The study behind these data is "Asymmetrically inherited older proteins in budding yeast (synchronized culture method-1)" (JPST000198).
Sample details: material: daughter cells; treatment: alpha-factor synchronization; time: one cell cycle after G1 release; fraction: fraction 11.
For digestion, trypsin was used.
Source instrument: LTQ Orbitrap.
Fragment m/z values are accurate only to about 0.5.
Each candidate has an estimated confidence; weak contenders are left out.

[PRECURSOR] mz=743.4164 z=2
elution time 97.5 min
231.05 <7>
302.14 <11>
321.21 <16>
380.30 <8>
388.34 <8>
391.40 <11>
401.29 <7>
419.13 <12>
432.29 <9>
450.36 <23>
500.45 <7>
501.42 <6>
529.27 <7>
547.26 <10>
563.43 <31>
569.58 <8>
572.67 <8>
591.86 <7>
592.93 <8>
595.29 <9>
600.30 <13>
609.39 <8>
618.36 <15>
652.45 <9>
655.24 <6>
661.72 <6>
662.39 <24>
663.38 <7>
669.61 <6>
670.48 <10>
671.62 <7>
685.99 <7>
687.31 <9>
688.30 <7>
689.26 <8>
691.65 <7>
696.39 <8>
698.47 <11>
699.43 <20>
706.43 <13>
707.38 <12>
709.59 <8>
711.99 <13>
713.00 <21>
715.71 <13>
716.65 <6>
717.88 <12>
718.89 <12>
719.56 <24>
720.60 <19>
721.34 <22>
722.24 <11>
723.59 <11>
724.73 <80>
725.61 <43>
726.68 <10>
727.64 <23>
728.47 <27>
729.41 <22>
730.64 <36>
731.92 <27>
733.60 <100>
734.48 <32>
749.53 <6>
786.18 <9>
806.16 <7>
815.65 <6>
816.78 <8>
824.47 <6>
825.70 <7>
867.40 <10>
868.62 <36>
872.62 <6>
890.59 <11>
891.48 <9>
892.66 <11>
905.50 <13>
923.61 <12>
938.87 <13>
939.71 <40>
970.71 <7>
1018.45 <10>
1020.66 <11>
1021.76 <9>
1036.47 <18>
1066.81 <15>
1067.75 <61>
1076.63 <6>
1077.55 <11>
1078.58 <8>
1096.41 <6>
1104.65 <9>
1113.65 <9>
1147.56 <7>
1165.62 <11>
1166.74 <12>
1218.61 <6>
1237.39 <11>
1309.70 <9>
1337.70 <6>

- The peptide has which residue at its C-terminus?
  Lysine [K].

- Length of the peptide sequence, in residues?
  Residues: 14.

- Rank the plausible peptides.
  FTAVQALSVIESSK[Label:13C(6)]
Match confidence: 99%
Close rivals: none in contention

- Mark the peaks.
  b_3-H2O = 302.14, a_4 = 391.40, b_4-H2O = 401.29, b_4 = 419.13, b_5-H2O = 529.27, b_5 = 547.26, y_5 = 569.58, b_6-H2O = 600.30, b_6 = 618.36, y_8 = 868.62, y_9 = 939.71, y_10 = 1067.75, y_11 = 1166.74

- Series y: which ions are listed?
  y5, y8, y9, y10 and y11.